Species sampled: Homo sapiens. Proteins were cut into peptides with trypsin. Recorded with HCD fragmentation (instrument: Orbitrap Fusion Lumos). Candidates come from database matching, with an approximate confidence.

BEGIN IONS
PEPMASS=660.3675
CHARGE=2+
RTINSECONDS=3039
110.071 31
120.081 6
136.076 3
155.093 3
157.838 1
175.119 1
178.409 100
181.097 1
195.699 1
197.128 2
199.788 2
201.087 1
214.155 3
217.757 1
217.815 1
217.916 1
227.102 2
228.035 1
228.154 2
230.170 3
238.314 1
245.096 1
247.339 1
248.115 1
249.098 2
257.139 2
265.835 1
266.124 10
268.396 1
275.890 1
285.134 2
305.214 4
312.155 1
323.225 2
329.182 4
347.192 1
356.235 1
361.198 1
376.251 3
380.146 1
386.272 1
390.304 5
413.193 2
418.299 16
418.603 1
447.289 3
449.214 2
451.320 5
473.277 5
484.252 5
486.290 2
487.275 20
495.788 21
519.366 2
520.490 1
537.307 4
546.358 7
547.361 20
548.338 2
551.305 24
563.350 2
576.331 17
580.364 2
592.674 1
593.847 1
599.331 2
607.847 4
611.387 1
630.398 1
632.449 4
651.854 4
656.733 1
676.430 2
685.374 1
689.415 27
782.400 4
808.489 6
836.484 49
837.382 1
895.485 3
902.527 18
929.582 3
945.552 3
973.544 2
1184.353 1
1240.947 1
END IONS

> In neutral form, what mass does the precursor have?
1318.720 Da, i.e. (m/z − 1.00728) × 2.

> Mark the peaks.
| m/z | ion |
|---|---|
| 347.192 | y3 +QLS |
| 484.252 | y4 +H |
| 376.251 | b1 +(tmtpro)-A |
| 447.289 | b2 +A |
| 576.331 | b3 +E |
| 689.415 | b4 +L |
| 836.484 | b5 +F |
| 973.544 | b6 +H |
| 487.275 | b6++ |
| 551.305 | b7++ +Q |
| 607.847 | b8++ +L |
| 329.182 | y3-H2O |
| 599.331 | b8-NH3++ |
| 548.338 | a3 |
| 808.489 | a5 |
| 945.552 | a6 |
| 651.854 | precursor-NH3++ |
| 413.193 | FHQ internal |
| 110.071 | imm(H) |
| 120.081 | imm(F) |
| 305.214 | cleaved tag |

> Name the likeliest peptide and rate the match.
1) (tmtpro)-AAELFHQLS (almost certain)

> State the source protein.
DnaJ homolog subfamily C member 17 (DNAJC17, Q9NVM6), residues 49 to 57.

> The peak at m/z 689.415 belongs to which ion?
The signal at m/z 689.415 is annotated b4: the first 4 residues (AAEL), charge 1+.

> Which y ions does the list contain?
y3 and y4.